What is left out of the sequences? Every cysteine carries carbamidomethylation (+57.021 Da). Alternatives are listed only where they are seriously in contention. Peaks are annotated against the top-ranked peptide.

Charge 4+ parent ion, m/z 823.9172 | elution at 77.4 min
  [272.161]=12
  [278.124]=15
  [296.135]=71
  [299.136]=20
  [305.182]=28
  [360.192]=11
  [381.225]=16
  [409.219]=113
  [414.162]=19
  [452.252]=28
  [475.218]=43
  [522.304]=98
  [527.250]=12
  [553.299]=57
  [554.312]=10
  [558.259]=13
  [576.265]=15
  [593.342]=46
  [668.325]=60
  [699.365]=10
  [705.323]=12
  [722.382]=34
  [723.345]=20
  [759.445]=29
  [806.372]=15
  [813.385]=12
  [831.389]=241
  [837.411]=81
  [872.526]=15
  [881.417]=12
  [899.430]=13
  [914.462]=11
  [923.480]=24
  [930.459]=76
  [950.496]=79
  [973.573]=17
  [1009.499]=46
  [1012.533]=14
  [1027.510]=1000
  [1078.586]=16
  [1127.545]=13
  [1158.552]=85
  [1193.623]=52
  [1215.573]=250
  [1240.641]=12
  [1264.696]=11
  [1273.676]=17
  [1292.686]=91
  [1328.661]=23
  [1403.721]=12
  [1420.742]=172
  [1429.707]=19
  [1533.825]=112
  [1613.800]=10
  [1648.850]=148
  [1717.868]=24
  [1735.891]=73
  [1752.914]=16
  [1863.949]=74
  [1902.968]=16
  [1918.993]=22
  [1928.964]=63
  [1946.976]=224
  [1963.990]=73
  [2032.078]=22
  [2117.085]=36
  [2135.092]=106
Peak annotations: 272.161 [int. TLG], 278.124 [b3-H2O], 296.135 [b3], 305.182 [y3], 360.192 [int. PVY], 381.225 [a4], 409.219 [b4], 452.252 [y4], 475.218 [int. PVYN(deam)], 522.304 [b5], 553.299 [y5], 576.265 [int. PVYN(deam)T], 593.342 [b6], 668.325 [y6], 722.382 [b7], 813.385 [y7-H2O], 831.389 [y7], 837.411 [b8], 923.480 [b17-H2O++], 930.459 [y8], 950.496 [b9], 1009.499 [y9-H2O], 1027.510 [y9], 1078.586 [b10], 1158.552 [y10], 1193.623 [b11], 1215.573 [y11], 1264.696 [a12], 1292.686 [b12], 1328.661 [y12], 1403.721 [b13-NH3], 1420.742 [b13], 1429.707 [y13], 1533.825 [b14], 1648.850 [b15], 1717.868 [b16-H2O], 1735.891 [b16], 1863.949 [b17], 1946.976 [b18-H2O], 2117.085 [b20-H2O], 2135.092 [b20]
Proposed peptide: ASHLIAEDLKDVQIDSQTLGMPVYN(deam)TFTGK 99%
PTMs: deamidation on N25
Formula: C145H230N36O49S
Precursor mass error: +1.9 ppm
Matched intensity: 88%
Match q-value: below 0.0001

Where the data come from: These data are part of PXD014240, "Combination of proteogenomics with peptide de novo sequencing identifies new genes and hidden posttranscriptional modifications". This one is from Sordaria macrospora. Recorded for this sample: strain: R19027 (wild type); genotype: wild type; genome: PRJNA391581; material: mycelium; time: 7 days; medium: BMM liquid medium; method: trypsin digestion, pH 8. Peptides were produced with trypsin as the protease.